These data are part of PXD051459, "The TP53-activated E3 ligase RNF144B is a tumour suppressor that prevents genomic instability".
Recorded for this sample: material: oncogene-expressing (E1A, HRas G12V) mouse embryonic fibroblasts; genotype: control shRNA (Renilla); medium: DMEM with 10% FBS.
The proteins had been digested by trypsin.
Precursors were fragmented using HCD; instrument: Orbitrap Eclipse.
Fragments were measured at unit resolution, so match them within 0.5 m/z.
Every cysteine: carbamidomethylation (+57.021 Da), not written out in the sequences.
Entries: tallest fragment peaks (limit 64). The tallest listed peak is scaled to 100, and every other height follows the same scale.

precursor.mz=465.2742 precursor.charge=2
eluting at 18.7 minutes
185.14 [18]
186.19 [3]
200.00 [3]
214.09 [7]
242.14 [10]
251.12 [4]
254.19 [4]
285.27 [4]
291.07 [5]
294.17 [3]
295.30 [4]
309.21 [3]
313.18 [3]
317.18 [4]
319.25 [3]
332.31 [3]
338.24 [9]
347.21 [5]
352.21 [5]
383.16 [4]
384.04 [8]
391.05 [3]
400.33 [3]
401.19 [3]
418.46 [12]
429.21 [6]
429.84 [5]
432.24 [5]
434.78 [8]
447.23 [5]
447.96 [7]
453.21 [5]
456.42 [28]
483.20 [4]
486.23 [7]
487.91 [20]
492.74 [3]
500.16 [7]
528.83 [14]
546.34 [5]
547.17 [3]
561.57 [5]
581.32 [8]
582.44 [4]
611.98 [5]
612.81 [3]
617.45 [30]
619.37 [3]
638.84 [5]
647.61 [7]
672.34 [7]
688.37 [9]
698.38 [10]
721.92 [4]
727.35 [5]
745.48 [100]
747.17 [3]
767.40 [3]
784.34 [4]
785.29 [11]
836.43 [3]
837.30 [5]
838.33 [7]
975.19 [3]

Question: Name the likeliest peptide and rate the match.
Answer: ALGAAQATVK, probability 0.99

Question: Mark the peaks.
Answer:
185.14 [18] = b2
186.19 [3] = unknown
200.00 [3] = unknown
214.09 [7] = a3
242.14 [10] = b3
251.12 [4] = unknown
254.19 [4] = unknown
285.27 [4] = a4
291.07 [5] = unknown
294.17 [3] = unknown
295.30 [4] = unknown
309.21 [3] = y6 2+
313.18 [3] = b4
317.18 [4] = unknown
319.25 [3] = unknown
332.31 [3] = unknown
338.24 [9] = unknown
347.21 [5] = y3
352.21 [5] = unknown
383.16 [4] = unknown
384.04 [8] = unknown
391.05 [3] = unknown
400.33 [3] = y4-H2O
401.19 [3] = unknown
418.46 [12] = y4
429.21 [6] = unknown
429.84 [5] = unknown
432.24 [5] = unknown
434.78 [8] = unknown
447.23 [5] = unknown
447.96 [7] = unknown
453.21 [5] = unknown
456.42 [28] = p-H2O 2+
483.20 [4] = unknown
486.23 [7] = unknown
487.91 [20] = unknown
492.74 [3] = unknown
500.16 [7] = unknown
528.83 [14] = unknown
546.34 [5] = y5
547.17 [3] = unknown
561.57 [5] = unknown
581.32 [8] = unknown
582.44 [4] = unknown
611.98 [5] = unknown
612.81 [3] = unknown
617.45 [30] = y6
619.37 [3] = unknown
638.84 [5] = unknown
647.61 [7] = unknown
672.34 [7] = unknown
688.37 [9] = y7
698.38 [10] = unknown
721.92 [4] = unknown
727.35 [5] = y8-H2O
745.48 [100] = y8
747.17 [3] = unknown
767.40 [3] = unknown
784.34 [4] = unknown
785.29 [11] = unknown
836.43 [3] = unknown
837.30 [5] = unknown
838.33 [7] = unknown
975.19 [3] = unknown

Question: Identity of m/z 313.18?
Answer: Assignment for m/z 313.18: b4, i.e. the first 4 residues (ALGA), charge 1+.

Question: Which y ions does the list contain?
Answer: y3, y4, y5, y6, y7 and y8.